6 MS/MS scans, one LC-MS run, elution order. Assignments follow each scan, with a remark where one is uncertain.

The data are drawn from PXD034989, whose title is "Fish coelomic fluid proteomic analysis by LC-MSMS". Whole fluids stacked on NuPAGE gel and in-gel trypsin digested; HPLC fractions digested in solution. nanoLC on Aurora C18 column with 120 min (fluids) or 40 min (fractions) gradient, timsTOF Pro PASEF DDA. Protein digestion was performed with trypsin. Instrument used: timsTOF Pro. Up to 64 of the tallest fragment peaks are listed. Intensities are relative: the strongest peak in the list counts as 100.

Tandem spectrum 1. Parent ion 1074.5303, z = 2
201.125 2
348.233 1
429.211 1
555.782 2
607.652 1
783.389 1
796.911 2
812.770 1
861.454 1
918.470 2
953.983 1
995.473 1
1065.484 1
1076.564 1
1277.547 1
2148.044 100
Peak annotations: 2148.044 (precursor)
Best match: NEALQHIETGYQNQLAYR
Conf.: weak, 60%
Measured neutral mass: 2147.046 Da

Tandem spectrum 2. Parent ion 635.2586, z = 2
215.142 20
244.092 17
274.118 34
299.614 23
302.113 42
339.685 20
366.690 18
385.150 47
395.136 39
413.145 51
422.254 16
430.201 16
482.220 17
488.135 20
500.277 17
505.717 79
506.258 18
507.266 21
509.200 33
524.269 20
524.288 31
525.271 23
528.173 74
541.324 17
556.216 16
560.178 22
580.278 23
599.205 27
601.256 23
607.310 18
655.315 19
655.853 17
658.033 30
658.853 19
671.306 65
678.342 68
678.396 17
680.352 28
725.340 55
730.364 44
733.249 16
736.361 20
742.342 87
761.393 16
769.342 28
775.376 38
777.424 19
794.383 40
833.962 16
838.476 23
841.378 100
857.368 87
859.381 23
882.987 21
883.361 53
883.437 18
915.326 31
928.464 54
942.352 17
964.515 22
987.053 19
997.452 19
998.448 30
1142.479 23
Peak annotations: 524.269 (y4), 671.306 (y5), 742.342 (y6), 857.368 (y7), 413.145 (b3), 528.173 (b4), 599.205 (b5), 506.258 (y4-18), 607.310 (y5-64), 678.342 (y6-64), 395.136 (b3-18), 385.150 (a3)
Best match: (-17.03)-QDWDAM(+15.99)ETFK
Conf.: strong, 90%
Mods: cyclisation to pyroglutamate on the N-terminus and oxidation on M6
Mass error: +0.5 ppm
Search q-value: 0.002
Measured neutral mass: 1268.503 Da
Residues the ladder does not order: Q1-W3, E7-K10

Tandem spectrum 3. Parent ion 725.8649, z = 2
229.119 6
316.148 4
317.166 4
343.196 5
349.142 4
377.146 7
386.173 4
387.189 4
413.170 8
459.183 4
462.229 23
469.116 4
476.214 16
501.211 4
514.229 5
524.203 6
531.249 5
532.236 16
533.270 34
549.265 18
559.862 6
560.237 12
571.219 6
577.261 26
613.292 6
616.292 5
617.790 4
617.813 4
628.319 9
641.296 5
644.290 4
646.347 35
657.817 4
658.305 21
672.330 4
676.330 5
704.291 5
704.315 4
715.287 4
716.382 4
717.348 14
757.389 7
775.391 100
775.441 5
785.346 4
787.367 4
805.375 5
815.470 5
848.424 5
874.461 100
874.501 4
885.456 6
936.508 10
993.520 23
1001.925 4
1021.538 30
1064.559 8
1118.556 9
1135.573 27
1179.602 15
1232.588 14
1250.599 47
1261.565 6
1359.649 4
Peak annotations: 462.229 (y4), 533.270 (y5), 646.347 (y6), 775.391 (y7), 874.461 (y8), 1021.538 (y9), 1135.573 (y10), 1250.599 (y11), 316.148 (b3), 577.261 (b5), 676.330 (b6), 805.375 (b7), 757.389 (y7-18), 1118.556 (y10-17), 1232.588 (y11-18), 413.170 (b4-17), 560.237 (b5-17), 787.367 (b7-18), 549.265 (a5), 717.348 (precursor-17^2+), 229.119 (internal VE), 343.196 (internal LATG), 377.146 (internal DNF), 476.214 (internal VDNF)
Best match: TVDNFVELATGER
Conf.: very strong, 99%
Mods: none
Mass error: +3.6 ppm
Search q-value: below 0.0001
Measured neutral mass: 1449.715 Da
Residues the ladder does not order: T1-V2, T10-R13
Likely co-fragmented peptide: GTIDAGYEIAEIAK (2+, m/z 725.88): 387.189 (b4), 936.508 (y8), 993.520 (y9), 1064.559 (y10)

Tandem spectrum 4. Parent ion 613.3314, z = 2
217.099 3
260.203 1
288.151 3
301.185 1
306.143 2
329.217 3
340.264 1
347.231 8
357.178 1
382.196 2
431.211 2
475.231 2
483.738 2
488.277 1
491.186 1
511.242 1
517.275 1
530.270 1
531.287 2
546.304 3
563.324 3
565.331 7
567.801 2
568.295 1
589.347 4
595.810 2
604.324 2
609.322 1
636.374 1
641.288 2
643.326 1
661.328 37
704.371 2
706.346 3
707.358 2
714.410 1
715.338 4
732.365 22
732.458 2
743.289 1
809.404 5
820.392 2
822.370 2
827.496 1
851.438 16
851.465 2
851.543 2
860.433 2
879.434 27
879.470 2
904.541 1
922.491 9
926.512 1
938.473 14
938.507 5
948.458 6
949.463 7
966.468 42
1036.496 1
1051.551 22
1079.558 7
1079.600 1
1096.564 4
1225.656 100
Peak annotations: 347.231 (y3), 565.331 (y5), 809.404 (y7), 922.491 (y8), 546.304 (b4), 661.328 (b5), 732.365 (b6), 879.434 (b7), 966.468 (b8), 483.738 (b8^2+), 1079.558 (b9), 329.217 (y3-18), 531.287 (y9-17^2+), 643.326 (b5-18), 715.338 (b6-17), 431.211 (b7-18^2+), 948.458 (b8-18), 475.231 (b8-17^2+), 704.371 (a6), 851.438 (a7), 938.473 (a8), 1051.551 (a9), 604.324 (precursor-18^2+), 1225.656 (precursor), 306.143 (internal AFS), 949.463 (b8-18 iso1)
Best match: FRLEDAFSLK
Conf.: very strong, 99%
Mods: none
Mass error: -1.7 ppm
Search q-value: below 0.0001
Measured neutral mass: 1224.648 Da
Residues the ladder does not order: F1-R2

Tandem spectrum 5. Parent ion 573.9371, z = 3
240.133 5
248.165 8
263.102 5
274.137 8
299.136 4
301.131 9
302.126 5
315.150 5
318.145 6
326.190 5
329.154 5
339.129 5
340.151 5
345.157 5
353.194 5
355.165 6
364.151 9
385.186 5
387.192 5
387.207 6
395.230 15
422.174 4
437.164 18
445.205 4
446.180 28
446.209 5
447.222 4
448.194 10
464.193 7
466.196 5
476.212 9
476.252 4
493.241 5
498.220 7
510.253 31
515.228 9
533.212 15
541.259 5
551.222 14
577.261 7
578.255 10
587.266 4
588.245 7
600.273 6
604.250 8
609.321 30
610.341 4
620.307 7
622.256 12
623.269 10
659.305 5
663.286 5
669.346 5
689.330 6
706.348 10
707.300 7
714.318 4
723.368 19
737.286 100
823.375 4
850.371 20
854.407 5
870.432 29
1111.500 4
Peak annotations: 395.230 (y3), 510.253 (y4), 609.321 (y5), 723.368 (y6), 870.432 (y7), 301.131 (b2), 464.193 (b3), 551.222 (b4), 622.256 (b5), 737.286 (b6), 850.371 (b7), 1111.500 (b9), 663.286 (b11^2+), 706.348 (y6-17), 541.259 (y9-17^2+), 620.307 (y11-17^2+), 446.180 (b3-18), 533.212 (b4-18), 604.250 (b5-18), 263.102 (internal DF), 364.151 (internal DFT), 437.164 (internal YSAD), 447.222 (internal ADIF), 476.212 (internal FNVD)
Best match: HYYSADIFNVDFTK
Conf.: very strong, 99%
Mods: none
Mass error: -2.7 ppm
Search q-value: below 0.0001
Measured neutral mass: 1718.789 Da
Residues the ladder does not order: H1-Y2, F12-K14

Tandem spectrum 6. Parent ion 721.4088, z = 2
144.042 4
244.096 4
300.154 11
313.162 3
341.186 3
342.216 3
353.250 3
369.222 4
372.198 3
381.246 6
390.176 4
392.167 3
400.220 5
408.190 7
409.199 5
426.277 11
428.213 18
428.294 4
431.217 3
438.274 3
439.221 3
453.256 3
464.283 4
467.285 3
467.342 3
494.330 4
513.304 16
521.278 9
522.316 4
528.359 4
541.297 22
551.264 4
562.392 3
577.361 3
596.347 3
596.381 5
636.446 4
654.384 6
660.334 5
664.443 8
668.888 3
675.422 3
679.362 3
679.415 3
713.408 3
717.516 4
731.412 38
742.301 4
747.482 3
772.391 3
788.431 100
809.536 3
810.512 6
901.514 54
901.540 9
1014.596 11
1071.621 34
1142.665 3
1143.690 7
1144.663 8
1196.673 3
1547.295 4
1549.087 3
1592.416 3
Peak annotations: 408.190 (y3), 521.278 (y4), 731.412 (y6), 788.431 (y7), 901.514 (y8), 1014.596 (y9), 1071.621 (y10), 1142.665 (y11), 300.154 (b3), 428.213 (b5), 541.297 (b6), 654.384 (b7), 390.176 (y3-18), 713.408 (y6-18), 1196.673 (y12-17), 400.220 (a5), 513.304 (a6), 381.246 (internal LIGP)
Best match: DIAAGLIGPLITC(+57.02)K
Conf.: very strong, 99%
Mods: carbamidomethylation on C13
Mass error: +1.4 ppm
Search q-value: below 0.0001
Measured neutral mass: 1440.803 Da
Residues the ladder does not order: D1-A3, P9-L10, T12-K14